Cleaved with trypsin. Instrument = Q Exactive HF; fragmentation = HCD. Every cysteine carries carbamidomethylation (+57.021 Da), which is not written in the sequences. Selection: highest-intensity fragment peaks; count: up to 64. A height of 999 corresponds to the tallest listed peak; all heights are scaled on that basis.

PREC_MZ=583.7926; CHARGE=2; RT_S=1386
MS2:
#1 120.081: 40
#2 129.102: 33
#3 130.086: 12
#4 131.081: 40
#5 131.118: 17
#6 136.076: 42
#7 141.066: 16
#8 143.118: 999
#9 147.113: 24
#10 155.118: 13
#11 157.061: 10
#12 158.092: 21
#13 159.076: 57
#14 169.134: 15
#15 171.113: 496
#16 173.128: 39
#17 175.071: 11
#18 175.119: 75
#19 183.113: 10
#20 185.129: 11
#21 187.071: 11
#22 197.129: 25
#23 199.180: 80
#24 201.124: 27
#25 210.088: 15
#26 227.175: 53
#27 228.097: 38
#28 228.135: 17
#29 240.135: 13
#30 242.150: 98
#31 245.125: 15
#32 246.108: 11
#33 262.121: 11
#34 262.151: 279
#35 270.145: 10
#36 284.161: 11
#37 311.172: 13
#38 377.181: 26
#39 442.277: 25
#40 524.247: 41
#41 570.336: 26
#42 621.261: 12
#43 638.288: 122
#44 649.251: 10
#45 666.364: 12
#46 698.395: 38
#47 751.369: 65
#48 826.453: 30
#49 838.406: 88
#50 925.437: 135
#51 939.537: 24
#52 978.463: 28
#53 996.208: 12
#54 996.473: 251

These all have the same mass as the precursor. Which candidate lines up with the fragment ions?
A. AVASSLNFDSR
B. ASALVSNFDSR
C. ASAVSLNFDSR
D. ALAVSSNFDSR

Option A.

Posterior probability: 0.99
Assignments:
  120.081 F immonium
  131.081 AS-28 internal
  141.066 AS-18 internal
  143.118 a2
  157.061 SS-18 internal
  158.092 y1-17
  159.076 AS internal
  171.113 b2
  173.128 SL-28 internal
  175.071 SS internal
  175.119 y1
  183.113 SL-18 internal
  201.124 SL internal
  228.097 ASS-18 internal
  228.135 LN internal
  242.150 b3
  245.125 y2-17
  246.108 ASS internal
  262.121 NF internal
  262.151 y2
  311.172 b4-18
  377.181 y3
  524.247 y4
  621.261 y5-17
  638.288 y5
  751.369 y6
  838.406 y7
  925.437 y8
  978.463 y9-18
  996.473 y9